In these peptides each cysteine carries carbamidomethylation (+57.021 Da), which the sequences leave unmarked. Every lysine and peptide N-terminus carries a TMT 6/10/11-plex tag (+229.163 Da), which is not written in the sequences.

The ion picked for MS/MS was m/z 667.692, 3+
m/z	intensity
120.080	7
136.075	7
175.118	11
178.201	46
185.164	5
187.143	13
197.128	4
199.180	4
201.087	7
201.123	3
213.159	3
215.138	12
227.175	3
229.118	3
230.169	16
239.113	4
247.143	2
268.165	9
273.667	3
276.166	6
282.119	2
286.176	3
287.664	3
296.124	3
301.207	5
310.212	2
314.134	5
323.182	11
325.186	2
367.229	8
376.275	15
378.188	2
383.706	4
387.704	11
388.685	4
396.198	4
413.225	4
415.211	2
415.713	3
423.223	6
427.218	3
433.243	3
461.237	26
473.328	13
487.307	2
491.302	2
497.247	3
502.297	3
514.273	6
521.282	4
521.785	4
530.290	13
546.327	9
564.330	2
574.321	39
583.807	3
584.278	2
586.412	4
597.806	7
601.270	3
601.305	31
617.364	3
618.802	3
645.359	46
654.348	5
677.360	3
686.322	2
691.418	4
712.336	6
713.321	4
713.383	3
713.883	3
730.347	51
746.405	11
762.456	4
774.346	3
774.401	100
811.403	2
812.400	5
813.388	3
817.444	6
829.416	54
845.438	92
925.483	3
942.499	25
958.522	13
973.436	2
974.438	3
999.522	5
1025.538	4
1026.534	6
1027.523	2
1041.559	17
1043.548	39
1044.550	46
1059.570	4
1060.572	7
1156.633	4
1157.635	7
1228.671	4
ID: ACLAEAITLVESTHTR - 99%
Modified residues: only the fixed ones
Theoretical neutral mass: 2000.0564 Da
Backbone bonds with an ion: 15 of 15
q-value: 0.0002
Taxon: Mus musculus
Order taken from the database: none
Assignments: 175.118 -> y1 | 276.166 -> y2 | 413.225 -> y3 | 514.273 -> y4 | 601.305 -> y5 | 730.347 -> y6 | 829.416 -> y7 | 415.211 -> y7++ | 942.499 -> y8 | 1043.548 -> y9 | 1156.633 -> y10 | 301.207 -> b1 | 461.237 -> b2 | 574.321 -> b3 | 645.359 -> b4 | 774.401 -> b5 | 845.438 -> b6 | 958.522 -> b7 | 1059.570 -> b8 | 396.198 -> y3-NH3 | 497.247 -> y4-NH3 | 584.278 -> y5-NH3 | 712.336 -> y6-H2O | 713.321 -> y6-NH3 | 811.403 -> y7-H2O | 1025.538 -> y9-H2O | 1041.559 -> b8-H2O | 433.243 -> a2 | 546.327 -> a3 | 617.364 -> a4 | 746.405 -> a5 | 817.444 -> a6 | 185.164 -> LV-CO internal | 187.143 -> IT-CO internal | 197.128 -> IT-H2O internal | 201.087 -> AE internal | 201.123 -> VE-CO internal | 213.159 -> LV internal | 215.138 -> IT internal | 229.118 -> VE internal | 239.113 -> TH internal | 268.165 -> AIT-H2O internal | 286.176 -> AIT internal | 230.169 -> whole tag | 1044.550 -> y9 iso1

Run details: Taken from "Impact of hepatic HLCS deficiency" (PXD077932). Sample: Mus musculus. Recorded for this sample: run type: fraction series; material: liver; genotype: Hlcs floxed; time: 24 h fasted; tmt mix: eGFP-injected control and iCre-injected Hlcs liver knockout; fraction: 7. Digestion was done with trypsin. Spectra were recorded on Orbitrap Fusion Lumos using HCD fragmentation.